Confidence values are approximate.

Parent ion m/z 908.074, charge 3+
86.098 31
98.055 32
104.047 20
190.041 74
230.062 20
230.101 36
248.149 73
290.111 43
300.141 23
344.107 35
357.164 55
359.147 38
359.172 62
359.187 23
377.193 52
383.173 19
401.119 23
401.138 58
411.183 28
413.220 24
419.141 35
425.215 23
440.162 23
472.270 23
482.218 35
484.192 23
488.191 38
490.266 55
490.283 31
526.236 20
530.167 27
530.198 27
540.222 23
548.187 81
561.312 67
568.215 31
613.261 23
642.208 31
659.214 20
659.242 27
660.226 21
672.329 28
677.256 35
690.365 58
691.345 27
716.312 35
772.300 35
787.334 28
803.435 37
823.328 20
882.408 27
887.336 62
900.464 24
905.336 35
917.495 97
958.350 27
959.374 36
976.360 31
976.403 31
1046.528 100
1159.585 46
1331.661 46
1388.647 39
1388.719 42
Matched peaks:
* 490.28 = y4
* 690.37 = y6
* 803.44 = y7
* 917.50 = y8
* 1046.53 = y9
* 1331.66 = y12
* 677.26 = b5
* 976.40 = b8
* 359.19 = y3-H2O
* 472.27 = y4-H2O
* 900.46 = y8-NH3
* 530.20 = b4-H2O
* 659.24 = b5-H2O
* 660.23 = b5-NH3
* 887.34 = b7-H2O
* 959.37 = b8-NH3
* 359.17 = int. LMN
* 86.10 = immonium L/I
Peptide candidates:
#1 (+42.01)-M(+15.99)TQEELDALMNGGDLENLEALETK: strong
Explained intensity: 32% | Bonds covered: 8 of 23 | Protein: Protein phosphatase CheZ (cheZ, O24976) | Location: 1-24 | Measured neutral mass: 2721.200 Da

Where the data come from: Bacterial cell lysates digested with trypsin, with phosphopeptide analysis; LC-MS/MS on Q Exactive and TripleTOF 5600 instruments. Conditions of this sample: organism: Helicobacter pylori. Peptides were produced with trypsin as the protease.